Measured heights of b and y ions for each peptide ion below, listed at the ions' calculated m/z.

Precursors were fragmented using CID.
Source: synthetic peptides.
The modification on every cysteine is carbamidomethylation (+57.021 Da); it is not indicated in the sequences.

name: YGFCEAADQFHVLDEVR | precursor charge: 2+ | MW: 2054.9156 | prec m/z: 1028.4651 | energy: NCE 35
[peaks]
403.230  0.036 y3
518.257  0.115 y4
571.801  0.583 y9++
629.315  0.035 y10++
631.341  0.525 y5
663.764  0.059 b11++
713.298  0.055 b12++
730.409  0.211 y6
764.873  0.049 y13++
799.308  0.217 b7
844.888  0.380 y14++
867.468  1.000 y7
914.335  0.325 b8
918.423  0.285 y15++
941.409  0.046 b16++
1014.537  0.518 y8
1142.595  0.474 y9
1189.462  0.213 b10
1257.622  0.464 y10
1326.521  0.427 b11
1328.659  0.098 y11
1425.589  0.224 b12
1538.673  0.217 b13
1653.700  0.114 b14

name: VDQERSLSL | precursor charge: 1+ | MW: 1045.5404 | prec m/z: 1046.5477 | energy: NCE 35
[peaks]
332.218  0.001 y3
343.161  0.005 b3
419.250  0.001 y4
472.204  0.010 b4
575.351  0.111 y5
628.305  0.050 b5
704.394  0.016 y6
715.337  0.024 b6
828.421  0.022 b7
832.452  1.000 y7
915.453  0.043 b8
947.479  0.011 y8

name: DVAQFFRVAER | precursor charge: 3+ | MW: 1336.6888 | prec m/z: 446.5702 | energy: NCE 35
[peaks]
175.119  0.006 y1
188.103  0.010 y3++
215.103  0.078 b2
237.637  0.001 y4++
286.140  0.011 b3
304.162  0.003 y2
315.688  0.011 y5++
375.199  0.023 y3
389.222  0.028 y6++
414.198  0.007 b4
432.722  0.022 b7++
462.756  0.045 y7++
474.267  0.011 y4
482.256  0.005 b8++
526.785  0.066 y8++
561.267  0.014 b5
562.304  1.000 y9++
582.296  0.004 b10++
611.838  0.003 y10++
630.368  0.002 y5
708.335  0.002 b6
777.437  0.001 y6
864.436  0.001 b7
963.505  0.001 b8

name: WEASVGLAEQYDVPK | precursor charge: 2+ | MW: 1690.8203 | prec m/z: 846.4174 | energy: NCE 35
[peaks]
244.166  0.064 y2
316.129  0.079 b2
343.234  0.054 y3
387.166  0.104 b3
458.261  0.058 y4
474.198  0.028 b4
475.235  0.004 y8++
560.288  0.002 y10++
573.267  0.093 b5
609.822  0.004 y11++
621.324  0.105 y5
630.288  0.017 b6
653.338  0.006 y12++
688.856  0.045 y13++
743.372  0.061 b7
749.383  0.107 y6
753.378  0.007 y14++
814.409  0.055 b8
878.425  0.277 y7
943.452  0.029 b9
949.463  0.466 y8
1062.547  0.145 y9
1071.510  0.046 b10
1119.568  1.000 y10
1218.636  0.177 y11
1234.574  0.043 b11
1305.668  0.177 y12
1349.601  0.162 b12
1376.706  0.249 y13
1448.669  0.476 b13
1505.748  0.009 y14
1545.722  0.003 b14